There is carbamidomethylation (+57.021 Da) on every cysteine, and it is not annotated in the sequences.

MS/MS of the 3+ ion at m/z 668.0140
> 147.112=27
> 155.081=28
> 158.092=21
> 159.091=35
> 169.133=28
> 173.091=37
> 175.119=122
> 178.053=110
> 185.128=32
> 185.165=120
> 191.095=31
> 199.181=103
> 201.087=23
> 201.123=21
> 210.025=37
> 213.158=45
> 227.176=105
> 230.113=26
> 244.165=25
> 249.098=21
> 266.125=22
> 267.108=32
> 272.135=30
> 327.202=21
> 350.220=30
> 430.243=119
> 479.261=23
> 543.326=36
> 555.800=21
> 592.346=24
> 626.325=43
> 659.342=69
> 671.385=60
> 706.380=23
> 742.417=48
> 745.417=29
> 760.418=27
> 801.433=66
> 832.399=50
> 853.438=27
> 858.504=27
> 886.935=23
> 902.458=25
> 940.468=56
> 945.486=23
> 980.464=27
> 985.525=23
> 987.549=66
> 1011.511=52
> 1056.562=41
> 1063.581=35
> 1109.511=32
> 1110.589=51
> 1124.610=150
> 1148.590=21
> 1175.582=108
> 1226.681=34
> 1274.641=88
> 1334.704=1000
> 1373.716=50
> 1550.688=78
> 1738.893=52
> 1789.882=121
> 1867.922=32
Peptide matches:
- IVATTHGHEAGWAQLPASR (prob. 90%)
Modifications: none
Error: +1.1 ppm
Backbone bonds with an ion: 8 of 18
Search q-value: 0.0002
Protein match: GDP-mannose-dependent alpha-(1-6)-phosphatidylinositol monomannoside mannosyltransferase (pimB, A0ABY3Z943)
Location: 115-133
Order not fixed by the main ion series: I1-V2, A3-E9, G11-W12, P16-S18
Fragment ions: 158.092 = y1-NH3+, 159.091 = immonium W, 175.119 = y1+, 185.165 = a2+, 213.158 = b2+, 430.243 = y4+, 543.326 = y5+, 671.385 = y6+, 742.417 = y7+, 886.935 = y17-NH3++, 985.525 = y9+, 1056.562 = y10+, 1789.882 = y17+

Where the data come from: The biological source of the sample is Streptomyces rimosus subsp. rimosus. Digest: trypsin. These spectra were measured on Q Exactive HF. Processing: isotope clusters collapsed and converted to charge 1; other peaks left as measured.